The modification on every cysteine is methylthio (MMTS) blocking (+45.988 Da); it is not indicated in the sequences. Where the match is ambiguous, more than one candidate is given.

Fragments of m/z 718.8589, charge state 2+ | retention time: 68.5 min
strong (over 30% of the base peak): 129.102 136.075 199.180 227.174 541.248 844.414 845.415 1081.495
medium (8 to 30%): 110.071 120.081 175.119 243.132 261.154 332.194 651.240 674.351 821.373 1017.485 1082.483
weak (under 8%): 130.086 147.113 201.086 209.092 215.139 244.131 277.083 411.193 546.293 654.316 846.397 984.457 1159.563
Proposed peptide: ILEPYM[Oxidation]QDVANK [near certain]
Modifications: oxidation on M6; Chemical formula: C63H101N15O21S; Theoretical neutral mass: 1435.7017 Da; Precursor mass error: +1.1 ppm; Share of listed intensity explained: 65%; Bonds covered: 9 of 11; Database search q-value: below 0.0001; From protein: Vacuolar-sorting protein BRO1 (BRO1, P48582); Taxon: Saccharomyces cerevisiae; Measured neutral mass: 1435.703 Da; Order not shown by the fragments: D8-V9
Identified fragments: 147.113 y1, 261.154 y2, 332.194 y3, 546.293 y5, 674.351 y6, 821.373 y7, 411.193 y7^2+, 984.457 y8, 1081.495 y9, 541.248 y9^2+, 227.174 b2, 129.102 y1-H2O, 130.086 y1-NH3, 244.131 y2-NH3, 199.180 a2, 215.139 int LE-CO, 243.132 int LE, 651.240 int PYM[Oxidation]QD, 136.075 Y immonium

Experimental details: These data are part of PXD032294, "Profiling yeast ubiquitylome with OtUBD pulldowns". The sample is from Saccharomyces cerevisiae. The protease here was trypsin. Spectrometer: Q Exactive.